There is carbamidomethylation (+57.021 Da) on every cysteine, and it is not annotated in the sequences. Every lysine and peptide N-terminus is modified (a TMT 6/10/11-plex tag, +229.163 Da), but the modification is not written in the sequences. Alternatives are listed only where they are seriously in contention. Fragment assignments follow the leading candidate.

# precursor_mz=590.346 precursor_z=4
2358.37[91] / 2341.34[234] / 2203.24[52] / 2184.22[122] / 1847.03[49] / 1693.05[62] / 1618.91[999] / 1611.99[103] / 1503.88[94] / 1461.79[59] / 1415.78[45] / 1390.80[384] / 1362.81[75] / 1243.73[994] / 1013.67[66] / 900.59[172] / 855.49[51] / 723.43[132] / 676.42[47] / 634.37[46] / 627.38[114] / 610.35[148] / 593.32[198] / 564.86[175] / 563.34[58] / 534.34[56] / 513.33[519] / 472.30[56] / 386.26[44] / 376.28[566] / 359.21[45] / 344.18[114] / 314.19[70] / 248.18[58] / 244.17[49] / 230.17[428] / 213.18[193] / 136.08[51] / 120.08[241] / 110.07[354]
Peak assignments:
110.07 immonium H
120.08 immonium F
230.17 intact tag
314.19 y3²⁺
359.21 b1
376.28 y1
472.30 b2
513.33 y2
564.86 b6²⁺
610.35 y3-NH3
627.38 y3
723.43 y4-NH3
855.49 y5
900.59 b4
1013.67 b5
1243.73 b7
1362.81 a8
1390.80 b8
1503.88 b9
1618.91 b10
2358.37 prec
Best candidate: EIAKLDDFLDLNHK
How sure: secure
Theoretical neutral mass: 2357.3563 Da | Matched intensity: 78% | Cleavages seen: 12 of 13 | Organism: Homo sapiens | Residues the ladder does not order: A3-K4

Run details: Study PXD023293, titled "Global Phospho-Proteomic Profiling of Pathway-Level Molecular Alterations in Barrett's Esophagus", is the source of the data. The sample derives from Homo sapiens. Recorded for this sample: material: esophageal biopsy; multiplexed: Barrett's esophagus, paired adjacent normal and non-Barrett's control biopsies. The digestion used trypsin. The data come from Q Exactive HF-X. Fragment peaks have been charge-reduced to 1+ wherever their charge could be determined.